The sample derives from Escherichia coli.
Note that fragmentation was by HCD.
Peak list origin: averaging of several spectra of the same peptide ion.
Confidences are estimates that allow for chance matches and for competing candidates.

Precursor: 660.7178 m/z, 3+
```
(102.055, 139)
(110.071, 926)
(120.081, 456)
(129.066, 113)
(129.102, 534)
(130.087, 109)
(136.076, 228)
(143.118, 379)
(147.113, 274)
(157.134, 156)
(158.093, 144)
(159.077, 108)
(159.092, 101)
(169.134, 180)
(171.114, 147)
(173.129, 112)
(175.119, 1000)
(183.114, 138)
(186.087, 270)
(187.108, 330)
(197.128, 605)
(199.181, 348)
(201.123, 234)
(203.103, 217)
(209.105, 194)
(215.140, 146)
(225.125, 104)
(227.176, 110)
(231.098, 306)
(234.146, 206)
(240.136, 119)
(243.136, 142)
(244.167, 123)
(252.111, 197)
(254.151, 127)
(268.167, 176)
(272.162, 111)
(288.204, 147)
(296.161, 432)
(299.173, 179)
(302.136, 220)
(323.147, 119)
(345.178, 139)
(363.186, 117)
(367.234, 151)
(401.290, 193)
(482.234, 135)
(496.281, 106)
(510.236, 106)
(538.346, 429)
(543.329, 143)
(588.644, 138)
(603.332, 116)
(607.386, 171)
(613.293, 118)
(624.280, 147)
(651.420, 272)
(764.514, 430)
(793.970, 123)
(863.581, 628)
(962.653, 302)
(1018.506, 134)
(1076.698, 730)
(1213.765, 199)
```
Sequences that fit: {"Q(pyro)IAVTEAAHNVVLLHLLR": 0.99}
Modified residues: cyclisation to pyroglutamate on Q1 | Molecular formula: C90H150N26O24 | Theoretical neutral mass: 1979.1316 Da | Matched intensity: 66% | Backbone bonds with an ion: 13 of 17 | From protein: Pyruvate dehydrogenase complex repressor (pdhR, P0ACL9) | Protein positions: 154-171 | Taxon: Escherichia coli | Residues the ladder does not order: Q1-I2, V4-T5, E6-A8
Peak identities: 175.119 -> y1 +R, 288.204 -> y2 +L, 401.290 -> y3 +L, 538.346 -> y4 +H, 651.420 -> y5 +L, 764.514 -> y6 +L, 863.581 -> y7 +V, 962.653 -> y8 +V, 1076.698 -> y9 +N, 1213.765 -> y10 +H, 607.386 -> y10^2, 225.125 -> b2 +Q(pyro)I, 296.161 -> b3 +A, 496.281 -> b5 +VT, 1018.506 -> b10, 158.093 -> y1-17, 197.128 -> a2, 268.167 -> a3, 143.118 -> int. AV-28, 171.114 -> int. AV, 173.129 -> int. VT-28, 183.114 -> int. VT-18, 199.181 -> int. LL-28, 201.123 -> int. VT, 203.103 -> int. TE-28, 209.105 -> int. AH, 227.176 -> int. LL, 231.098 -> int. TE, 252.111 -> int. HN, 254.151 -> int. AVT-18, 272.162 -> int. AVT, 302.136 -> int. TEA, 323.147 -> int. AHN, 102.055 -> E immonium, 110.071 -> H immonium